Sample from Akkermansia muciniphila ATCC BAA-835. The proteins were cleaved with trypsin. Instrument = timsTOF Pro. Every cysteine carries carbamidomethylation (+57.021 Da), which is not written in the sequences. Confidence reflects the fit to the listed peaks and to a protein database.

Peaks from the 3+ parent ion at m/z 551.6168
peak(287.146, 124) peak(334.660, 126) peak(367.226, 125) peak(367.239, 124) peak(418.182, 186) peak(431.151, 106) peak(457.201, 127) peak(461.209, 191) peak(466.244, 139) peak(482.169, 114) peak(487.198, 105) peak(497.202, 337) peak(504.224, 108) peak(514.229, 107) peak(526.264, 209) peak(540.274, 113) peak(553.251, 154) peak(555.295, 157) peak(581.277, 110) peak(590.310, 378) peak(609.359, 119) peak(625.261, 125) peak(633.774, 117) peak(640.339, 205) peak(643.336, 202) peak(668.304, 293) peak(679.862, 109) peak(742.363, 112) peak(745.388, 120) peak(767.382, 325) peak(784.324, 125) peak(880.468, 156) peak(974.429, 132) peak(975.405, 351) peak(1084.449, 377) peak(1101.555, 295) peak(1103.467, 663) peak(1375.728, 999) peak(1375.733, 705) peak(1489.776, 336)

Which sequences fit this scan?
YNPVADIIVSDHGPR
ID confidence: confident

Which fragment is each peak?
* 466.244 = y4
* 581.277 = y5 +D
* 668.304 = y6 +S
* 334.660 = y6++
* 767.382 = y7 +V
* 880.468 = y8 +I
* 590.310 = y11++ +ADI
* 1375.733 = y13 +PV
* 1489.776 = y14 +N
* 745.388 = y14++
* 679.862 = y13-NH3++
* 457.201 = b4-NH3
* 609.359 = internal PVADII

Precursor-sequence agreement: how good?
The error is -2.0 ppm relative to the theoretical m/z of 551.6179.

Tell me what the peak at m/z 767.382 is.
The ion at m/z 767.382 is y7, corresponding to the last 7 residues (VSDHGPR), charge 1+.